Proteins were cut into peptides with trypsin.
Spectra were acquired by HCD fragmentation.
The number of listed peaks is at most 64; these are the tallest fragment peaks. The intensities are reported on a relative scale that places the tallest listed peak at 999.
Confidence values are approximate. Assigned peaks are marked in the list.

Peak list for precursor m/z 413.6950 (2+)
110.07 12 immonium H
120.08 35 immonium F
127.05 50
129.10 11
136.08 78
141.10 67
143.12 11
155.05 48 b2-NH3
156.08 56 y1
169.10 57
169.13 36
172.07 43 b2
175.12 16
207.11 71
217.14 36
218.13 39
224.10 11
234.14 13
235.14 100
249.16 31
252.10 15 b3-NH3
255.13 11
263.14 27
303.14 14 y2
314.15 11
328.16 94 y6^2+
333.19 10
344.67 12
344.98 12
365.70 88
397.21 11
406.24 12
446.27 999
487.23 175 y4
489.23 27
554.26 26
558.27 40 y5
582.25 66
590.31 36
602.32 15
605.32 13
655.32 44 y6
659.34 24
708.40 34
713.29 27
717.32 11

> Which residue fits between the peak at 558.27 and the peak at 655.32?
Gap 97.05: proline (P), residue mass 97.05.

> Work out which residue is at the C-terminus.
H = histidine.

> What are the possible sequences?
GNPAPSFH
Confidence: near certain
Could also be: -

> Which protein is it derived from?
Neurofascin (Nfasc, P97685), residues 67 to 74.

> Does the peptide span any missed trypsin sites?
There are none.

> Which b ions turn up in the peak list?
b2.

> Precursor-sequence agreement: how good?
The computed m/z is 413.6958; the error is therefore -1.8 ppm.